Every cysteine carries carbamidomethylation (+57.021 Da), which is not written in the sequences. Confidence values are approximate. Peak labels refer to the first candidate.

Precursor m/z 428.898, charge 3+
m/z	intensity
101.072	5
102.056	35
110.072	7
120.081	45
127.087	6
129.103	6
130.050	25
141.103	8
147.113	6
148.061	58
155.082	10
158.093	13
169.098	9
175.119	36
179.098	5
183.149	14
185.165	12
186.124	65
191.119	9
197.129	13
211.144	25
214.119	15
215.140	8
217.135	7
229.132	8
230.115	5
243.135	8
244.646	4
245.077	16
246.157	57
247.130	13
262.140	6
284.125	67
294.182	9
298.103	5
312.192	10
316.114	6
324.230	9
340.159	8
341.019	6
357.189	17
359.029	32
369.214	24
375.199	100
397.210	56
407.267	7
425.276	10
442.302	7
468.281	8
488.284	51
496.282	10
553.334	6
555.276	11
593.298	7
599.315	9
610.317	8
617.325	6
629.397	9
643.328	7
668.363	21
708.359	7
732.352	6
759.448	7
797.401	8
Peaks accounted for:
ion	m/z
y3	375.199
y2	246.157
y4	488.284
y1	175.119
E immonium	102.056
b2	211.144
b6	668.363
y3-H2O	357.189
a2	183.149
y1-NH3	158.093
int. PLTQD	555.276
b4	425.276
int. PLT	312.192
y5-H2O	599.315
int. PLT-H2O	294.182
b3	324.230
y2-NH3	229.132
b7	797.401
b4-H2O	407.267
y6	732.352
b5	553.334
y5	617.325
y3-H2O(2+)	179.098
Q immonium	101.072
y4(2+)	244.646
Possible identities: {"LPLTQDEIEAR": "99%"}
Elemental formula: C55H93N15O20
Calculated mass: 1283.6721 Da
Share of listed intensity explained: 43%
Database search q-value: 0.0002
Source protein: Uncharacterized protein (SMACR_01282, A0A8S8ZXI4)
Protein positions: 372-382
Protein's organism: Sordaria macrospora
Precursor neutral mass: 1283.672 Da
Order not shown by the fragments: L1-P2

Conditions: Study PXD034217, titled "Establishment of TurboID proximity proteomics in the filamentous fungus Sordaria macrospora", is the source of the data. Sample from Sordaria macrospora. Sample details: material: mycelium; medium: Sordaria Westergaard's medium with 50 nM biotin and 40 mg/L arginine; time: 4 days growth; treatment: biotin boost 10 µM, 30 min; extract: biotin affinity purification (Strep-Tactin). Proteins were subjected to digestion with trypsin. The mass spectrometer used for acquisition was Q Exactive HF. Where isotope peaks gave a fragment's charge, it was converted to its singly charged m/z.